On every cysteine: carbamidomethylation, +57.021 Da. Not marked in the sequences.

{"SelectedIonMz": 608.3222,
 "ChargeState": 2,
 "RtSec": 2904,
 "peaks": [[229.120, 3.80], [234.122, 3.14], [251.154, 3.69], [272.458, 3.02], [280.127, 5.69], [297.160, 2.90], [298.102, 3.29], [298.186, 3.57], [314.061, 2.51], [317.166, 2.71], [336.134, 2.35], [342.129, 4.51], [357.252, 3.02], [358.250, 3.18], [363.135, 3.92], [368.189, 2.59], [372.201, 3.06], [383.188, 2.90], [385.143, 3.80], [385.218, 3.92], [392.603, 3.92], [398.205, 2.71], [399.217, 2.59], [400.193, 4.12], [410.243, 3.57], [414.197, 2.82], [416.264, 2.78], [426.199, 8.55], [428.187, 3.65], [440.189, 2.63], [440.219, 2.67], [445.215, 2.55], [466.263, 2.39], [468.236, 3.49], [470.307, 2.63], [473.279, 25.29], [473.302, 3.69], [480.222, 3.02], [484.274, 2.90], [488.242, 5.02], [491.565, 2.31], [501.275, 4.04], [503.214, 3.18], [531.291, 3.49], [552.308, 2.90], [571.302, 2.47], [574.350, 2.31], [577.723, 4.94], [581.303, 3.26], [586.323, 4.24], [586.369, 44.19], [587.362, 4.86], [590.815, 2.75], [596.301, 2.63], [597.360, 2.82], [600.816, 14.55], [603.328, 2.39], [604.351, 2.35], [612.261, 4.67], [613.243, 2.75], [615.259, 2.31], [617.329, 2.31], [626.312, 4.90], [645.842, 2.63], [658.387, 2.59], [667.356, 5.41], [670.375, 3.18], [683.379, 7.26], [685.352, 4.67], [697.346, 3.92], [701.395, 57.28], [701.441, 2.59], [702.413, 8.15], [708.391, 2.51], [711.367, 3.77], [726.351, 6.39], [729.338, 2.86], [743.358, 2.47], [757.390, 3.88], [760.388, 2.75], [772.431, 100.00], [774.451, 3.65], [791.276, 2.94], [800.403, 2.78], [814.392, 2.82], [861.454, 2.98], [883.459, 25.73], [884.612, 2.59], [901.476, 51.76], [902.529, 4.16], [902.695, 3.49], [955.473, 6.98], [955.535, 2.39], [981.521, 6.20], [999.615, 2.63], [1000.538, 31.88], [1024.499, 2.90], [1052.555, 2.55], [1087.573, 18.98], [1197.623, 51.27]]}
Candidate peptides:
* QSVEADIANLR | 0.99
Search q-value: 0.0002 | Measured neutral mass: 1214.630 Da | Residues the ladder does not order: N9-R11
Identified fragments: int(VE) (229.120); b3-H2O (297.160); y3-NH3 (385.218); int(DIAN) (414.197); b4-H2O (426.199); y4 (473.279); y5 (586.369); b6-H2O (612.261); b6-NH3 (613.243); y6-H2O (683.379); y6 (701.395); b7 (743.358); y7 (772.431); b8 (814.392); y8-H2O (883.459); y8 (901.476); y9 (1000.538); b10-NH3 (1024.499); y10 (1087.573)

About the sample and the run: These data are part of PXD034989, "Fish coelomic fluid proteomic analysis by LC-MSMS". The digest was prepared with trypsin. The measurements were made on timsTOF Pro.